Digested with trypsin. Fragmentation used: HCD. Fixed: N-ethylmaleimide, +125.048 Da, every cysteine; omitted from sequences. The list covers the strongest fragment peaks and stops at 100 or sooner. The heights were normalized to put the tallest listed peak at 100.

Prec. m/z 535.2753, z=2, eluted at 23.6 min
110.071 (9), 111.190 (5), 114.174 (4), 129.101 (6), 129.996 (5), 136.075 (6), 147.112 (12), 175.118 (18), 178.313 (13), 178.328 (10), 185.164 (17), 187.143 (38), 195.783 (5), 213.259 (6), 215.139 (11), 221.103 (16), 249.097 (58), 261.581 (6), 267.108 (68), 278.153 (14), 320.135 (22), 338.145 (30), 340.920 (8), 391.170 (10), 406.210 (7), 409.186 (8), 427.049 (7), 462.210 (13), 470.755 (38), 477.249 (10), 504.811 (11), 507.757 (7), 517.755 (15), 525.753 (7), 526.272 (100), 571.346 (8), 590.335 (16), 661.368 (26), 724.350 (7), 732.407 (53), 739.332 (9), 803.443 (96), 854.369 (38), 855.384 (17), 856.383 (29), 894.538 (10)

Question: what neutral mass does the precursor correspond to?
Using (m/z − 1.00728) × 2, the mass is 1068.536 Da.

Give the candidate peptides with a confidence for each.
EHAAALAQMK
Posterior probability: 99%
Not ruled out: nothing close

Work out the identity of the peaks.
526.272: parent-H2O++, 803.443: y8, 267.108: b2, 249.097: b2-H2O, 732.407: y7, 470.755: y9++, 338.145: b3, 661.368: y6, 320.135: b3-H2O, 590.335: y5, 278.153: y2, 462.210: b5-H2O, 147.112: y1, 391.170: b4-H2O, 477.249: y4, 110.071: immonium H, 409.186: b4, 406.210: y3, 129.101: y1-H2O

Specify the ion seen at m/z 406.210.
m/z 406.210 = y3; the last 3 residues (QMK), charge 1+.

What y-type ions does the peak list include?
y1, y2, y3, y4, y5, y6, y7, y8 and y9.

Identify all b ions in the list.
b2, b3 and b4.

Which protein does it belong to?
protein-serine/threonine phosphatase (FGENESH: predicted gene_6.441, A0A0K3CFC5, Rhodotorula toruloides), residues 977 to 986; it is shared, with other genes numbering 2.